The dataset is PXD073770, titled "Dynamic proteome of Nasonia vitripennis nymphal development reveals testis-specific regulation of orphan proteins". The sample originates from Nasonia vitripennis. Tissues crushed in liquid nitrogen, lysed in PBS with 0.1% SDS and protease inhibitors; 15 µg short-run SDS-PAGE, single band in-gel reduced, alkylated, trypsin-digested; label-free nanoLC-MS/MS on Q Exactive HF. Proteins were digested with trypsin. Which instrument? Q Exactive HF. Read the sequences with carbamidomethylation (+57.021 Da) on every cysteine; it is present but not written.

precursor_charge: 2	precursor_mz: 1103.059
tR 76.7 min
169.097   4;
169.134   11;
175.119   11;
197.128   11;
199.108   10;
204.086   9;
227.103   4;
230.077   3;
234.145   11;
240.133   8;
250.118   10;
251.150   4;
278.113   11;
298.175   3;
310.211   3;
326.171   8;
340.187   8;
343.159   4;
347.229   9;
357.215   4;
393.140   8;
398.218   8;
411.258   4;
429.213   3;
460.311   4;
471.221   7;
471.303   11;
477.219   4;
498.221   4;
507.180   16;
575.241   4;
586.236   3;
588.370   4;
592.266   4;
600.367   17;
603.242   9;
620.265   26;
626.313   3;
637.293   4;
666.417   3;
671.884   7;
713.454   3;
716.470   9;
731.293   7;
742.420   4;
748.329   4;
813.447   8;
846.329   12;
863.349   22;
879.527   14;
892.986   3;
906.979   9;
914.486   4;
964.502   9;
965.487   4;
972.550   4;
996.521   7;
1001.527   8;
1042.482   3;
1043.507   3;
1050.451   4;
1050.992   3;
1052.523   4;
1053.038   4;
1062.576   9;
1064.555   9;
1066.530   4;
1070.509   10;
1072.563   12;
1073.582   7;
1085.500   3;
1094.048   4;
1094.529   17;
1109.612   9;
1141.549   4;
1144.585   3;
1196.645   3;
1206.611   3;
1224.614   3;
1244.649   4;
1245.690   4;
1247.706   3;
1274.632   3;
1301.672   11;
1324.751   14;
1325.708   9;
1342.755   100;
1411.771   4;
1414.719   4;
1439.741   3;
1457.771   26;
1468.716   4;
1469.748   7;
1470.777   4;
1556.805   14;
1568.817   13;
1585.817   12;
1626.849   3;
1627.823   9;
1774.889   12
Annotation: 1342.755: y12; 1457.771: y13; 620.265: b5; 863.349: b7; 1094.529: prec-NH3++; 507.180: b4; 1324.751: y12-H2O; 1568.817: y14-NH3; 1585.817: y14; 846.329: b7-NH3; 278.113: b2; 234.145: y2; 250.118: a2; 716.470: y6; 1325.708: y12-NH3; 964.502: y17++; 603.242: b5-NH3; 347.229: y3; 906.979: y16++; 393.140: b3; 731.293: b6-NH3; 671.884: y12++; 471.221: internal-DNLQ; 343.159: internal-DNL; 588.370: y5; 460.311: y4; 748.329: b6; 1094.048: prec-H2O++; 1245.690: y11; 230.077: internal-DN
Best match: NYDNLQDPGTEEIKQLLSK [very strong, 99%]
Modifications: none | Molecular formula: C95H153N25O35 | Calculated mass: 2204.0961 Da | Measured neutral mass: 2204.103 Da